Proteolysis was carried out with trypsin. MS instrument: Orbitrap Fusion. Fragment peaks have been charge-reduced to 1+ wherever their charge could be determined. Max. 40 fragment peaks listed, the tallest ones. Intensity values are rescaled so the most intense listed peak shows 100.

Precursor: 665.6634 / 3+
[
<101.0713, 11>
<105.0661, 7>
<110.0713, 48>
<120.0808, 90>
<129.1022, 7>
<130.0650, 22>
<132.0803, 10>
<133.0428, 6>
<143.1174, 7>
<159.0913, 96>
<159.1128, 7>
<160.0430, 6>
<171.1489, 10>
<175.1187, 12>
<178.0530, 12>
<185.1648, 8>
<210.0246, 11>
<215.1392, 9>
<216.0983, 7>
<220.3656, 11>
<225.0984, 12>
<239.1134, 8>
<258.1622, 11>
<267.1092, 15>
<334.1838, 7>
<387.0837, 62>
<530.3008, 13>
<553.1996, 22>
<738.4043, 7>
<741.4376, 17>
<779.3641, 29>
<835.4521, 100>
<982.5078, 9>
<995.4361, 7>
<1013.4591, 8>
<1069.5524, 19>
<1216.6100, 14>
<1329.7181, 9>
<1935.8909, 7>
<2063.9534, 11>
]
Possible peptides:
1. HEGNDIIFSFPAHQLNR (prob. 99%)
PTMs: none; Precursor mass error: -3.7 ppm; Share of listed intensity explained: 54%; Backbone bonds with an ion: 11 of 16; Order taken from the database: H1-E2, G3-D5, Q14-N16
Fragment assignments: Q immonium 101.0713, H immonium 110.0713, F immonium 120.0808, y1 175.1187, a2 239.1134, b2 267.1092, y5^2 334.1838, y4 530.3008, b5 553.1996, y6 738.4043, b7 779.3641, y7 835.4521, y8 982.5078, b9 1013.4591, y9 1069.5524, y10 1216.6100, y11 1329.7181